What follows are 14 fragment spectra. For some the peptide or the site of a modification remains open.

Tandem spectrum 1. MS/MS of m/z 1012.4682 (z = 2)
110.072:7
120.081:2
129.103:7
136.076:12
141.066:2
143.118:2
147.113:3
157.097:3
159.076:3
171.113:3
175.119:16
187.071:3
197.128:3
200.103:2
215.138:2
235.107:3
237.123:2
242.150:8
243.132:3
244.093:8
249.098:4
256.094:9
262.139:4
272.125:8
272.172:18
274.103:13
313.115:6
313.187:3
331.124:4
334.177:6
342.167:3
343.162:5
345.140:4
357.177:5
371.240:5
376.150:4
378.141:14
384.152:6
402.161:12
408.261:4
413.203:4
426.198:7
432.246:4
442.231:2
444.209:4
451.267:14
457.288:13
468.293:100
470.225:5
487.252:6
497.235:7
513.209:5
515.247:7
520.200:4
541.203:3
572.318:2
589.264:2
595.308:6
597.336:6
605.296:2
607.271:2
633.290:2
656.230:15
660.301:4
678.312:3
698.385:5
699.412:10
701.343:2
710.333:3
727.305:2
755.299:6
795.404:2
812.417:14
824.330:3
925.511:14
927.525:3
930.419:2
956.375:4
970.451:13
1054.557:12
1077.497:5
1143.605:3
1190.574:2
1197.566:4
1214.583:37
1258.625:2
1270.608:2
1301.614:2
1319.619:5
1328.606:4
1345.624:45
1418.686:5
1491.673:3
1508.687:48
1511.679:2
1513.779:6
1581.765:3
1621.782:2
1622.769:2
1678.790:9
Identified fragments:
mz,ion
136.08,immonium Y
141.07,b2-H2O
143.12,GL-CO internal
159.08,b2
171.11,GL internal
175.12,y1
187.07,DA internal
197.13,PV internal
215.14,EL-CO internal
242.15,AGL internal
243.13,EL internal
244.09,DAG internal
256.09,b3-H2O
274.10,b3
331.12,SDAG internal
334.18,GLY internal
345.14,b4
357.18,ELN internal
371.24,y3
384.15,b5-H2O
402.16,b5
451.27,y4-NH3
468.29,y4
487.25,a6
497.24,b6-H2O
515.25,b6
597.34,y5
660.30,b7-H2O
678.31,b7
698.39,y6
795.40,y7-NH3
925.51,y8
1054.56,y9
1197.57,y10-NH3
1214.58,y10
1328.61,y11-NH3
1345.62,y11
1491.67,y12-NH3
1508.69,y12
1621.78,y13
1678.79,y14
Best match: ASDAGLYMC[Carbamidomethyl]ELNTEPPVR at M+1 (confidence 0.99)

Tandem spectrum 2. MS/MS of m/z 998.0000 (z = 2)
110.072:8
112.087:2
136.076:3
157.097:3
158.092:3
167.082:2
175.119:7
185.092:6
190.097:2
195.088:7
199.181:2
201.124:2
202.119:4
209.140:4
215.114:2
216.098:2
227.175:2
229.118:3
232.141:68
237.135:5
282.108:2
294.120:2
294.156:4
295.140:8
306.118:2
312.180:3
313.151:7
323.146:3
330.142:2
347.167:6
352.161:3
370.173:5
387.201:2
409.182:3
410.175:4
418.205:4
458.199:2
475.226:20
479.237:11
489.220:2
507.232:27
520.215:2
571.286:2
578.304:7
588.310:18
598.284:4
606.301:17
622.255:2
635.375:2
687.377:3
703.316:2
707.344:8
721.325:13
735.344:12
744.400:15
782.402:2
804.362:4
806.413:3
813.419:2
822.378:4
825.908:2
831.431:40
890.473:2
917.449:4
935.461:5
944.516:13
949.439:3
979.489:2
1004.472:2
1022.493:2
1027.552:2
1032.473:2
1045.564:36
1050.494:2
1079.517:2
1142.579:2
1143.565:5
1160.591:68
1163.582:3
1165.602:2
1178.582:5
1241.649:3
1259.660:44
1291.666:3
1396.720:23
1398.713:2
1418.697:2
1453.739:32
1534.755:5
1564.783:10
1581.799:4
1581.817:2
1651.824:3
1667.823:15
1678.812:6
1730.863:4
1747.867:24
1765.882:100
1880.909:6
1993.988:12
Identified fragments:
mz,ion
110.07,immonium H
112.09,immonium R-NH3
157.10,GV internal
158.09,y1-NH3
167.08,PS-H2O internal
175.12,y1
185.09,PS internal
195.09,GH internal
201.12,a2
209.14,HV-CO internal
215.11,y2-NH3
216.10,SQ internal
229.12,b2
232.14,y2
237.14,HV internal
294.16,GHV internal
295.14,PSQ-H2O internal
313.15,PSQ internal
323.15,QGH internal
330.14,y3-NH3
347.17,y3
352.16,HVD internal
370.17,PSQG internal
409.18,GHVD internal
418.21,y4
458.20,y5-NH3
475.23,y5
507.23,PSQGH internal
571.29,y6-NH3
588.31,y6
598.28,b6
606.30,PSQGHV internal
687.38,y7
707.34,a7
735.34,b7
744.40,y8
782.40,y16-H2O²⁺
813.42,y9-H2O
825.91,y17-H2O²⁺
831.43,y9
944.52,y10
949.44,b9
1022.49,a10
1027.55,y11-H2O
1032.47,b10-H2O
1045.56,y11
1050.49,b10
1142.58,y12-H2O
1143.57,y12-NH3
1160.59,y12
1241.65,y13-H2O
1259.66,y13
1396.72,y14
1453.74,y15
1564.78,y16-NH3
1581.80,y16
1747.87,y18-H2O
1765.88,y18
1880.91,y19
1993.99,parent
Best match: IDPSQGHVDTISGVLGADGR at M+1 (confidence 0.99)

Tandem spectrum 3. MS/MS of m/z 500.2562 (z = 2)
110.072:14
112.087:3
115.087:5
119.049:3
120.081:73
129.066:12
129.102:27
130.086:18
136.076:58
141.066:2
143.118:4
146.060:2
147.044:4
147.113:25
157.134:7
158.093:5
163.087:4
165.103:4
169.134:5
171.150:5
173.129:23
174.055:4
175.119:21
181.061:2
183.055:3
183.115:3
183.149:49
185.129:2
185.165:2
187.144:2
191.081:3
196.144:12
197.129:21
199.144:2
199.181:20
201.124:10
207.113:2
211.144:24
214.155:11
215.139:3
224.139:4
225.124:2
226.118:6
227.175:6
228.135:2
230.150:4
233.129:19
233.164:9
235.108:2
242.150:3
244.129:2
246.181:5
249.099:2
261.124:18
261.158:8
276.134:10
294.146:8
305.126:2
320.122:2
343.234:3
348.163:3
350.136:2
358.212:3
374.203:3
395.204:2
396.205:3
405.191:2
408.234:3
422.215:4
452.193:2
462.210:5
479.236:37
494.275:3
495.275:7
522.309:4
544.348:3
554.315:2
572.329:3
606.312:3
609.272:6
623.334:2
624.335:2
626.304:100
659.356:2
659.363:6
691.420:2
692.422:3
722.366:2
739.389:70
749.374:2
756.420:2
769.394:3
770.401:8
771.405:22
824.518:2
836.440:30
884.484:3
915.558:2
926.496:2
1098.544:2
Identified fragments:
mz,ion
112.09,immonium R-NH3
120.08,immonium F
136.08,immonium Y
158.09,y1-NH3
175.12,y1
183.15,PL-CO internal
211.14,PL internal
233.13,a2
233.16,LF-CO internal
261.12,b2
261.16,LF internal
305.13,GGW[Trp->Kynurenin] internal
348.16,y2-NH3
358.21,PLF internal
374.20,b3
405.19,y3-NH3
422.22,y3
452.19,FGGW[Trp->Kynurenin] internal
462.21,y4-NH3
479.24,y4
609.27,y5-NH3
626.30,y5
722.37,y6-NH3
739.39,y6
836.44,y7
Best match: YPLFGGW[Trp->Kynurenin]R (confidence 0.90)
Error: +0.4 ppm

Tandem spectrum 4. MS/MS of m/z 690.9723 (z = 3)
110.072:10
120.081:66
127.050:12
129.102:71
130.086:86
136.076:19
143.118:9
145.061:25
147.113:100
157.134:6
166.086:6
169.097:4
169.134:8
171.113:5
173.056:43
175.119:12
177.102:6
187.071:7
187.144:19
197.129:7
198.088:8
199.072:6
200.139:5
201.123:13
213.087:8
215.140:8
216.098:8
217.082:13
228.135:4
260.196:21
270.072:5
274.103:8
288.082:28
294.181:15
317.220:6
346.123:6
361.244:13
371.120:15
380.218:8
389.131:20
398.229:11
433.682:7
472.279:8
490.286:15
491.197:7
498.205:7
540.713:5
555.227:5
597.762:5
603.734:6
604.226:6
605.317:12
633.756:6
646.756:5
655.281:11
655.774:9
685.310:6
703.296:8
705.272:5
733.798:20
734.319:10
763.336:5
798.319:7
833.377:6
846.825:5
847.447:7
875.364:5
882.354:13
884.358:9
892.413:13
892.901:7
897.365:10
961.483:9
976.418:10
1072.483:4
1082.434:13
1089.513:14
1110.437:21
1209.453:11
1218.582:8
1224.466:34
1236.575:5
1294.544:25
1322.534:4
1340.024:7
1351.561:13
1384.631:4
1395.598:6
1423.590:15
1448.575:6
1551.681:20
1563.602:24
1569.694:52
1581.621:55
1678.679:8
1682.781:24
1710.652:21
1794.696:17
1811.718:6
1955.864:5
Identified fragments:
mz,ion
129.10,y1-H2O
130.09,y1-NH3
143.12,LG-CO internal
145.06,a2
147.11,y1
171.11,LG internal
173.06,b2
187.14,TL-CO internal
197.13,TL-H2O internal
199.07,DT-H2O internal
200.14,NL-CO internal
215.14,TL internal
217.08,DT internal
228.14,NL internal
260.20,y2
270.07,b3-H2O
274.10,GDT internal
288.08,b3
346.12,DET internal
361.24,y3
371.12,b4-H2O
389.13,b4
472.28,y4-H2O
490.29,y4
605.32,y5
833.38,y15-NH3²⁺
847.45,y7
892.41,y16²⁺
961.48,y8
1082.43,a11
1110.44,b11
1224.47,b12
1448.58,b14-H2O
1551.68,y14-H2O
1563.60,b15-H2O
1569.69,y14
1581.62,b15
1682.78,y15
1710.65,b16
1794.70,b17-NH3
1811.72,b17
1955.86,y18
Best match: DGDTLGEAIAENLEDETIK, carrying a calcium ion in place of two protons (+37.947 Da) at an undetermined site (confidence 0.90)

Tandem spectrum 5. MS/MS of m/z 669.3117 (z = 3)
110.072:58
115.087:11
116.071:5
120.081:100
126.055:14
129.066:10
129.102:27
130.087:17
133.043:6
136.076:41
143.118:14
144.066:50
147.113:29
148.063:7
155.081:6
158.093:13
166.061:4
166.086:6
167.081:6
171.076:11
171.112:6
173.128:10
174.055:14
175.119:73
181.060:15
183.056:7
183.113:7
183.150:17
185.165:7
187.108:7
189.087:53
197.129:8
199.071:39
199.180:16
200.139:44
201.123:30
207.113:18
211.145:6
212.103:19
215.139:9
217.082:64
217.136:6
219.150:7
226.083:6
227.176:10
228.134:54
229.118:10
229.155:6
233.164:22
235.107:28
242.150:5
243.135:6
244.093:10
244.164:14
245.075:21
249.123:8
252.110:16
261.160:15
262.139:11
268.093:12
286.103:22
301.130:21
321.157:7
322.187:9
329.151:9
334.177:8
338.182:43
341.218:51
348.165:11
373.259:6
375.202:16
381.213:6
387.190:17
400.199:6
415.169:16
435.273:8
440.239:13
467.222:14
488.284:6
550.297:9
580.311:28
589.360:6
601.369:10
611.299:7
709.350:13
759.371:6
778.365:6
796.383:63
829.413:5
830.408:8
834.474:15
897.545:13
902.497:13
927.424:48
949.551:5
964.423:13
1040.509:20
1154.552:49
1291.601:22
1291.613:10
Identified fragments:
mz,ion
110.07,immonium H
120.08,immonium F
136.08,immonium Y
158.09,y1-NH3
175.12,y1
189.09,a2
199.07,b2-H2O
200.14,NI-CO internal
207.11,SF-CO internal
215.14,EI-CO internal
217.08,b2
228.13,NI internal
235.11,SF internal
243.14,EI internal
252.11,HN internal
286.10,b3-H2O
301.13,YH internal
321.16,y2-NH3
334.18,SFV internal
338.18,y2
400.20,VYH internal
415.17,YHN internal
467.22,y3
580.31,y4
709.35,y5
778.37,y6-H2O
796.38,y6
927.42,y7
964.42,b8
1040.51,y8
1154.55,y9
1291.61,y10
Best match: DTSFVYHNIMSEIEYR at M+2 (confidence 0.99)

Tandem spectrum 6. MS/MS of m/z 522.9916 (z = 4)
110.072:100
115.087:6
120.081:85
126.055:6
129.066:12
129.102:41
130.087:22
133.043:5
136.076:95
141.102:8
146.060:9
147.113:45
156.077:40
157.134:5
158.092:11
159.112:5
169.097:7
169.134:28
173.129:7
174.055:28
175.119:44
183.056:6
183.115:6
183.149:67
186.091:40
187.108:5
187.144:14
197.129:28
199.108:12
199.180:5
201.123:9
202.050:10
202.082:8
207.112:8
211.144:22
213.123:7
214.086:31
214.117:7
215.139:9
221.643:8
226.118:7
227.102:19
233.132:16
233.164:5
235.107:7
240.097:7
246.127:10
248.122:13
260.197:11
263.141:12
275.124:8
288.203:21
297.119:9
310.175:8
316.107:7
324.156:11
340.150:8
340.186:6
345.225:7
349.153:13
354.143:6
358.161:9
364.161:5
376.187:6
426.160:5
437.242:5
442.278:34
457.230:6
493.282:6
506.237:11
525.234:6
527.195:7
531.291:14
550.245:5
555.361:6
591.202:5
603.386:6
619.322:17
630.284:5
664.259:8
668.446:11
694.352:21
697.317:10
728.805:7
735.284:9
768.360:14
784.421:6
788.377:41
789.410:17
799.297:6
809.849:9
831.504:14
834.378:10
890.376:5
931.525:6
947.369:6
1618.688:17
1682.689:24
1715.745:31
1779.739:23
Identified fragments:
mz,ion
110.07,immonium H
120.08,immonium F
133.04,immonium C(cam)
156.08,y1
169.13,a2
197.13,b2
316.11,y2
324.16,PPE internal
340.19,PEI internal
437.24,LPPE internal
591.20,y4
664.26,y5-CH4SO
728.81,y11²⁺
799.30,y6
890.38,y14²⁺
1618.69,y13-CH4SO
1682.69,y13
1715.75,y14-CH4SO
1779.74,y14
Best match: VPLPPEIMEHFAHM[Oxidation]QC[Carbamidomethyl]H (confidence 0.80)

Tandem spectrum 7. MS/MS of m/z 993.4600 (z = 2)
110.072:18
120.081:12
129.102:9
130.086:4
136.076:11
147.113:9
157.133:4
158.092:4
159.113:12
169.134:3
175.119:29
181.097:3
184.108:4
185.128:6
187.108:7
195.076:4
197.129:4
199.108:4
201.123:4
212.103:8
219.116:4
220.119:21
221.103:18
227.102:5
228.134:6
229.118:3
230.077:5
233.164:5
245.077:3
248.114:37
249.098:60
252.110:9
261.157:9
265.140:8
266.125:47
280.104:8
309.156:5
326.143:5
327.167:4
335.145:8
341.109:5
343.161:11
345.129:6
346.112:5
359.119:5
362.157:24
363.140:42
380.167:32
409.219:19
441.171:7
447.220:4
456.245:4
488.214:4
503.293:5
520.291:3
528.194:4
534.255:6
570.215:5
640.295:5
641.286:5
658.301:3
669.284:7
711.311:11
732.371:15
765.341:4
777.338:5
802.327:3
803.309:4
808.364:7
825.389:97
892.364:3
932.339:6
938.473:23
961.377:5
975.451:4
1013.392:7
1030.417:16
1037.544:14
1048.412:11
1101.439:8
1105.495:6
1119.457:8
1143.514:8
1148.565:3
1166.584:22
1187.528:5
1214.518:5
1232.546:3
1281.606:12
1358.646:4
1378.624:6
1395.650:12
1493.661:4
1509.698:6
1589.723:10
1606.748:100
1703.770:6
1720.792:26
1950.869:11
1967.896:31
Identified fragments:
mz,ion
110.07,immonium H
136.08,immonium Y
158.09,y1-NH3
175.12,y1
184.11,NP-CO internal
201.12,EV-CO internal
212.10,NP internal
229.12,EV internal
230.08,ND internal
245.08,DE internal
248.11,b2-H2O
249.10,b2-NH3
252.11,HN internal
266.13,b2
341.11,NDE-H2O internal
359.12,NDE internal
362.16,b3-H2O
363.14,b3-NH3
380.17,b3
409.22,y3
441.17,PNND internal
488.21,PW[Trp->Kynurenin]EA internal
570.22,PNNDE internal
669.28,PNNDEV internal
711.31,y5-NH3
802.33,b7-H2O
803.31,b7-NH3
808.36,y6-NH3
825.39,y6
938.47,y7
1037.54,y8
1143.51,b10-H2O
1148.57,y9-H2O
1166.58,y9
1281.61,y10
1378.62,y11-NH3
1395.65,y11
1509.70,y12
1589.72,y13-NH3
1606.75,y13
1703.77,y14-NH3
1720.79,y14
Best match: QHNPNNDEVIPW[Trp->Kynurenin]EAYR (confidence 0.85)
Error: +1.4 ppm

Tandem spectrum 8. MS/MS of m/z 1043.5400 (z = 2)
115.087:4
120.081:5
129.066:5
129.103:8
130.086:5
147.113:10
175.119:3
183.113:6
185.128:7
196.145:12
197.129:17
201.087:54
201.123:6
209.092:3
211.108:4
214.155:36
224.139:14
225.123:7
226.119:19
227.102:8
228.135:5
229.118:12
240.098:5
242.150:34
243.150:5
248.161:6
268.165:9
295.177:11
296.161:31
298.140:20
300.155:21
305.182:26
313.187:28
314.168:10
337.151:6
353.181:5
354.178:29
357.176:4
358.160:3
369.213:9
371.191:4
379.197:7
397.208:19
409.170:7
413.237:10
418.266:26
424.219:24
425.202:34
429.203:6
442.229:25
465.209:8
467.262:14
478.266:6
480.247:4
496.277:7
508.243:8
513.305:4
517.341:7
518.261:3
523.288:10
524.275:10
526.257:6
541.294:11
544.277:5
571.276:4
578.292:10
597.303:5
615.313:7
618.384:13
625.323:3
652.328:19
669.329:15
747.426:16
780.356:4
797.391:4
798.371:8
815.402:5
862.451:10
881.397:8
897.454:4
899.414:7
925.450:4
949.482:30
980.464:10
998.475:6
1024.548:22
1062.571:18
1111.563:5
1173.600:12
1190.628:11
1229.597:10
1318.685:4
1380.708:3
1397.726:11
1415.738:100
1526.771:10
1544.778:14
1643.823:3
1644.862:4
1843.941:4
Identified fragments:
mz,ion
129.10,y1-H2O
130.09,y1-NH3
147.11,y1
183.11,LS-H2O internal
185.13,LA internal
201.09,AE internal
201.12,LS internal
209.09,EP-H2O internal
211.11,EV-H2O internal
214.16,a2
224.14,b2-H2O
225.12,b2-NH3
226.12,PQ internal
227.10,EP internal
229.12,EV internal
242.15,b2
248.16,y2
295.18,b3-H2O
296.16,b3-NH3
300.16,AEV internal
305.18,y3
313.19,b3
354.18,PQQ internal
358.16,EVE internal
413.24,LAEV internal
418.27,y4
424.22,b4-H2O
425.20,b4-NH3
442.23,b4
467.26,PQQL internal
513.31,a5
523.29,b5-H2O
524.28,b5-NH3
541.29,b5
618.38,y6
652.33,b6-H2O
747.43,y7
862.45,y8
949.48,y9
1062.57,y10
1173.60,y11-NH3
1190.63,y11
1318.69,y12
1397.73,y13-H2O
1415.74,y13
1526.77,y14-H2O
1544.78,y14
1843.94,y17
Best match: QLAEVEPQQLSDETVLGTK at M+1 (confidence 0.99)

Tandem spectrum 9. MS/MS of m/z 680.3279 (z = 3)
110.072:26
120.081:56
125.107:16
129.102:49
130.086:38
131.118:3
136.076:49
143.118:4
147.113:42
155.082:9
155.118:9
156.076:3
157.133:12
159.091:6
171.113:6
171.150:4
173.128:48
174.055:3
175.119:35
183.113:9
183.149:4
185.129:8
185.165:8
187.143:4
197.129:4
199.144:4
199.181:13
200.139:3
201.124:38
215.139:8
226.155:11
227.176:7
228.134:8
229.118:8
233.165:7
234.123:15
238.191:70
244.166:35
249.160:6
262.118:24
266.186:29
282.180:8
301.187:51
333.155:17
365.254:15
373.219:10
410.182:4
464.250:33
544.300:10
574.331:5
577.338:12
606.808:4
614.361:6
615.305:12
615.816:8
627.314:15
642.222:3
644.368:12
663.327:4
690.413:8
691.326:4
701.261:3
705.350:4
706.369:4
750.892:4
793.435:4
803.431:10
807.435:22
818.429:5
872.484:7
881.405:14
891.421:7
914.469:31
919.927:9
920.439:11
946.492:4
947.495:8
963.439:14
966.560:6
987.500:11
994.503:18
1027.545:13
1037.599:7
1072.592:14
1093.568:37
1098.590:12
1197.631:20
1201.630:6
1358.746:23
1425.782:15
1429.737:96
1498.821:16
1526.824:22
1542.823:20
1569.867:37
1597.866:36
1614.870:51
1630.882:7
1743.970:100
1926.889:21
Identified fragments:
mz,ion
110.07,immonium H
129.10,y1-H2O
130.09,y1-NH3
136.08,immonium Y
147.11,y1
159.09,immonium W
173.13,a2
183.11,b2-H2O
201.12,b2
226.16,y2-H2O
244.17,y2
301.19,y3
464.25,y4
577.34,y5
690.41,y6
891.42,y15²⁺
919.93,y16²⁺
963.44,y17²⁺
966.56,y8
1037.60,y9
1197.63,y10
Best match: LSGGGDW[Dioxidation]HC[Carbamidomethyl]AYLLLYGPK (confidence 0.85)
Error: +0.0 ppm

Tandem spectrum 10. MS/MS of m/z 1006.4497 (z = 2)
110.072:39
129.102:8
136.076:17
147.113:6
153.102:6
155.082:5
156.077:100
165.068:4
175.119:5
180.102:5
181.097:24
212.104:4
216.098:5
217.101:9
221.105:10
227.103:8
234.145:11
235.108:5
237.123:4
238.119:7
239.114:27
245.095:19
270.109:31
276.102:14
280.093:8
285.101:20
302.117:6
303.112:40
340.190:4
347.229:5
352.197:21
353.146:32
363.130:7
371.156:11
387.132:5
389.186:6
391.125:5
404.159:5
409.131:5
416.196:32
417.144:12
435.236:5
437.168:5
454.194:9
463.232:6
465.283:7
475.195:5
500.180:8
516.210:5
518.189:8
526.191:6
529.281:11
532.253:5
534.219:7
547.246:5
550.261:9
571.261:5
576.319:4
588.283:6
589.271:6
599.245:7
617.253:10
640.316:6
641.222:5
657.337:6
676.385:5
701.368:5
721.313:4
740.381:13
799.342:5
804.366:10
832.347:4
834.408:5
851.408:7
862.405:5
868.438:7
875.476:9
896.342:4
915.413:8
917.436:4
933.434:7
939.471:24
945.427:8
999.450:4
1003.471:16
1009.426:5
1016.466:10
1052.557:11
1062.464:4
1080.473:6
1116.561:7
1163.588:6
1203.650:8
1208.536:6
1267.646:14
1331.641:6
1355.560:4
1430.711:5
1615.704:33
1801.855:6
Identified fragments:
mz,ion
110.07,immonium H
136.08,immonium Y
156.08,y1
217.10,a2
245.10,b2
302.12,b3
417.14,b4
437.17,GDTY internal
500.18,b5-H2O
518.19,b5
550.26,y9-NH3²⁺
804.37,y6
896.34,b8
915.41,y7-NH3
1003.47,y8
1009.43,b9
1062.46,b10-H2O
1080.47,b10
1116.56,y9
1208.54,b11
1331.64,y11
Best match: MP[Oxidation]GDTYSQLAQM[Dioxidation]QILMH (confidence 0.40) / M[Oxidation]PGDTYSQLAQM[Dioxidation]QILMH (confidence 0.30) / M[Oxidation]PGDTYSQLAQMQILM[Dioxidation]H (confidence 0.20)

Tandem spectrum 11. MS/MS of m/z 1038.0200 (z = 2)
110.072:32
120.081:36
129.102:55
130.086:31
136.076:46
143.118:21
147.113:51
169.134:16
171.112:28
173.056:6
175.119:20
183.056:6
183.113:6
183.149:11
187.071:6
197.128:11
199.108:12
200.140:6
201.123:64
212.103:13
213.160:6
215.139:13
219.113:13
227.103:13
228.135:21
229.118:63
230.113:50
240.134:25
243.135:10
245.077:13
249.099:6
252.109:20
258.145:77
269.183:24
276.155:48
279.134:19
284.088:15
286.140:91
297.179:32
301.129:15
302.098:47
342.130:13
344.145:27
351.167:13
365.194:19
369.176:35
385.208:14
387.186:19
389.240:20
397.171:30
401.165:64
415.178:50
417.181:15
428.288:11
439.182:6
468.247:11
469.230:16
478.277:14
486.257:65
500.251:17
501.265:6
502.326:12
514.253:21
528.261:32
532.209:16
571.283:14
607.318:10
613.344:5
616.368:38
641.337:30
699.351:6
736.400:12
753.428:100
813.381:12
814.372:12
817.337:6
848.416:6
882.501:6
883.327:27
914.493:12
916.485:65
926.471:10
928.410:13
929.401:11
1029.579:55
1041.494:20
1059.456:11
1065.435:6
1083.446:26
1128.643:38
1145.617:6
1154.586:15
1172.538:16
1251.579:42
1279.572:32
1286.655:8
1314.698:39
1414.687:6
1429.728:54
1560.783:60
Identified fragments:
mz,ion
110.07,immonium H
129.10,y1-H2O
130.09,y1-NH3
136.08,immonium Y
143.12,GL-CO internal
147.11,y1
171.11,GL internal
173.06,DG internal
187.07,GE internal
200.14,NL-CO internal
201.12,a2
213.16,VL internal
215.14,IE-CO internal
228.14,NL internal
229.12,b2
243.14,IE internal
245.08,ED internal
252.11,HN internal
258.15,y2-H2O
276.16,y2
284.09,EDG-H2O internal
286.14,DGL internal
301.13,YH internal
302.10,EDG internal
344.15,b3
365.19,HNL internal
389.24,y3
401.17,b4
417.18,DGLM internal
478.28,HNLI internal
486.26,a5
502.33,y4
514.25,b5
528.26,LYHN internal
616.37,y5
736.40,y6-NH3
753.43,y6
817.34,b8
916.49,y7
1029.58,y8
1128.64,y9
1314.70,y11
1429.73,y12
1560.78,y13
Best match: VEDGLMDGEVLYHNLIEK at M+1 (confidence 0.90)

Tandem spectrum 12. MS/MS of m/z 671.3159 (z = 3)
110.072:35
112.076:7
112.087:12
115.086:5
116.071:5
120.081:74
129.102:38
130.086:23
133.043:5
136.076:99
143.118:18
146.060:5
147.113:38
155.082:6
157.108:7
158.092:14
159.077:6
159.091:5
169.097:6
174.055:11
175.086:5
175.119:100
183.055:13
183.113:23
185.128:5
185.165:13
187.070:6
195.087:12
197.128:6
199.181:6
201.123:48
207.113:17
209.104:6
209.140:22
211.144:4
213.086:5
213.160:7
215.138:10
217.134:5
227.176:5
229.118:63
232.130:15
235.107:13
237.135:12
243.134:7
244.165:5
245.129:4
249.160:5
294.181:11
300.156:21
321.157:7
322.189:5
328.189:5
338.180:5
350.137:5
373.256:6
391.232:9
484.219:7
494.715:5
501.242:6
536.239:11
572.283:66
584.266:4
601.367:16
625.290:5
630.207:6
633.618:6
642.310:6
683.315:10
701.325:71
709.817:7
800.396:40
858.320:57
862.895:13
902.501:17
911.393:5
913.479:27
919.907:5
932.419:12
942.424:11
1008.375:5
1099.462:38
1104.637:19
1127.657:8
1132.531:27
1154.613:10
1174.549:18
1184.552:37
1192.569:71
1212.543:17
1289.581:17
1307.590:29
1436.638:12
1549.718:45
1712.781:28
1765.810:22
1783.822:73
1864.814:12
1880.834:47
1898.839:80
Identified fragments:
mz,ion
112.09,immonium R-NH3
136.08,immonium Y
157.11,y1-H2O
158.09,y1-NH3
159.08,DA-CO internal
175.12,y1
185.17,LV-CO internal
187.07,DA internal
201.12,a2
207.11,AY-CO internal
213.16,LV internal
215.14,IE-CO internal
229.12,b2
235.11,AY internal
243.13,IE internal
300.16,b3
321.16,y2-NH3
338.18,y2
350.14,DAY internal
484.22,y3-NH3
501.24,y3
572.28,y4
633.62,y15³⁺
683.32,y5-H2O
701.33,y5
709.82,y11-H2O²⁺
800.40,y6
858.32,b7
913.48,y7
1099.46,b9
1154.61,y9
1184.55,a10
1212.54,b10
1289.58,y10-H2O
1307.59,y10
1436.64,y11
1549.72,y12
1712.78,y13
1765.81,y14-H2O
1783.82,y14
1880.83,y15-H2O
1898.84,y15
Best match: IDAYIEDLQLVEAYYR plus a calcium ion in place of two protons (+37.947 Da), site not determined (confidence 0.90)

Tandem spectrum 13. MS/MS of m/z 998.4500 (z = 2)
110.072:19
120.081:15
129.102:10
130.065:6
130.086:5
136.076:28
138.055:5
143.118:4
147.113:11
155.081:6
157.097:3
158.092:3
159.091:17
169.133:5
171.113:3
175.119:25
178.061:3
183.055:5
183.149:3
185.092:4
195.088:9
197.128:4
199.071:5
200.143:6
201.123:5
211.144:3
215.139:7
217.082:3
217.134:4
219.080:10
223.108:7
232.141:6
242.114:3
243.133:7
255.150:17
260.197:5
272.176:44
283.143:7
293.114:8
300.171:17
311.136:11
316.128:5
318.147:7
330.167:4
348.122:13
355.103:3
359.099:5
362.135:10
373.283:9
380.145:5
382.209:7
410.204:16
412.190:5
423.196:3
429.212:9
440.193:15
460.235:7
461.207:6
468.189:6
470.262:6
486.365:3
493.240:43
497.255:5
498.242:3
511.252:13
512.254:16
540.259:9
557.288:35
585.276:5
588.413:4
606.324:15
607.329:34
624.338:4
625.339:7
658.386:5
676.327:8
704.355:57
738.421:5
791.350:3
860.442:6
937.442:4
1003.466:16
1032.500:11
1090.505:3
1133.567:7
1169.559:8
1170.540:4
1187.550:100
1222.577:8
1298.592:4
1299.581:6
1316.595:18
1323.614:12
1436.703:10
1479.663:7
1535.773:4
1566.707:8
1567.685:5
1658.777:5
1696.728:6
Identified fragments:
mz,ion
120.08,immonium F
136.08,immonium Y
157.10,PS-CO internal
158.09,y1-NH3
159.09,immonium W
175.12,y1
185.09,PS internal
199.07,ES-H2O internal
215.14,LE-CO internal
217.08,ES internal
232.14,y2
243.13,LE internal
272.18,a2
293.11,YE internal
300.17,b2
330.17,LES internal
362.14,ESY-H2O internal
380.15,ESY internal
429.21,b3
460.24,y4
540.26,y5-NH3
557.29,y5
585.28,y11-H2O²⁺
704.36,y6
1003.47,y9
1090.51,y10
1187.55,y11
1298.59,y12-H2O
1299.58,y12-NH3
1316.60,y12
1479.66,y13
Best match: WLESYEPSPSDFPPMGR at M+1 (confidence 0.99)

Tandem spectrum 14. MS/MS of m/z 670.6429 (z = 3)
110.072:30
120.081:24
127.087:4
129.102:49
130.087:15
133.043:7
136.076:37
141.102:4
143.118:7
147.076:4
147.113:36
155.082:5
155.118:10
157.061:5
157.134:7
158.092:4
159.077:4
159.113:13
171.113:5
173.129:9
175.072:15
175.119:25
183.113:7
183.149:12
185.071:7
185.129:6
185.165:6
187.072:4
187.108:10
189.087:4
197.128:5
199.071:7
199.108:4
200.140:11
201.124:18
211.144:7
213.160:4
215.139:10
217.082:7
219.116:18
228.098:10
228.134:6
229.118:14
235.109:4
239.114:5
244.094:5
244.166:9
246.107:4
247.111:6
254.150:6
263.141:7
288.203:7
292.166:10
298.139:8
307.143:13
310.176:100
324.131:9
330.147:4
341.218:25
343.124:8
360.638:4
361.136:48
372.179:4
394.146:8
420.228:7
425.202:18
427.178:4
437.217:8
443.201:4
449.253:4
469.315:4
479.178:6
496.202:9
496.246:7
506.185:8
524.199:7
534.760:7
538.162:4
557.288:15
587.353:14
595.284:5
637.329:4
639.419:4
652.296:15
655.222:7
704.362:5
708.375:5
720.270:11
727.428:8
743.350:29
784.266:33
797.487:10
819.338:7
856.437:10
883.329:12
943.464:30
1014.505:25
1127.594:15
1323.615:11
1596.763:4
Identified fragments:
mz,ion
110.07,immonium H
129.10,y1-H2O
130.09,y1-NH3
133.04,immonium C(cam)
147.11,y1
307.14,y2
324.13,GEH internal
372.18,y6²⁺
394.15,b3
420.23,y3
437.22,LGEH internal
557.29,y4
655.22,b5
720.27,b6-CH4SO
743.35,y6
784.27,b6
819.34,b7-CH4SO
856.44,y7
883.33,b7
943.46,y8
1014.51,y9
1127.59,y10
Best match: MVM[Dioxidation]M[Oxidation]NEVLASLGEHLC[Carbamidomethyl]K (confidence 0.65) / M[Dioxidation]VMM[Oxidation]NEVLASLGEHLC[Carbamidomethyl]K (confidence 0.20)

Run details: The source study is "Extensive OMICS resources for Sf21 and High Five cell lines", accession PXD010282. Species in the dataset: Spodoptera frugiperda and Trichoplusia ni. The proteins underwent trypsin digestion. The software merged each recognised isotope cluster into one peak at charge 1.